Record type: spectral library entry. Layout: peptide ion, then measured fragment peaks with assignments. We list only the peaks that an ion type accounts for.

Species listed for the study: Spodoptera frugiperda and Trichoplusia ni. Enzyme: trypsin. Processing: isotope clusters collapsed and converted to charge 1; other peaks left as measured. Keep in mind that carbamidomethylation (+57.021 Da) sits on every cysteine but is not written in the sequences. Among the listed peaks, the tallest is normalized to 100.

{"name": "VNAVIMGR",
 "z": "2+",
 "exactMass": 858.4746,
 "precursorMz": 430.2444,
 "peaks": [[143.118, 3, "internal-AV-28"], [158.093, 9, "y1-17"], [171.113, 2, "internal-AV"], [175.119, 9, "y1"], [186.088, 6, "internal-NA"], [186.124, 6, "a2"], [197.092, 12, "b2-17"], [213.160, 2, "internal-VI"], [214.119, 40, "b2"], [215.115, 7, "y2-17"], [217.137, 4, "internal-IM-28"], [232.141, 6, "y2"], [245.133, 2, "internal-IM"], [267.146, 2, "b3-18"], [268.130, 5, "b3-17"], [284.197, 4, "internal-AVI"], [285.156, 31, "b3"], [346.155, 12, "y3-17"], [367.199, 2, "b4-17"], [398.241, 2, "internal-NAVI"], [459.239, 5, "y4-17"], [476.266, 100, "y4"], [575.334, 53, "y5"], [646.371, 94, "y6"], [743.388, 9, "y7-17"], [760.414, 57, "y7"]]}
Assignment confidence: 0.99

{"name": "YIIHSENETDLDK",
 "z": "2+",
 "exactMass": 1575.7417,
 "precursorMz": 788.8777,
 "peaks": [[136.075, 7, "imm Y"], [147.113, 11, "y1"], [249.160, 33, "a2"], [262.141, 12, "y2"], [277.155, 38, "b2"], [375.224, 11, "y3"], [1050.461, 54, "y9"], [1187.514, 100, "y10"], [1300.603, 10, "y11"]]}
Assignment confidence: 0.99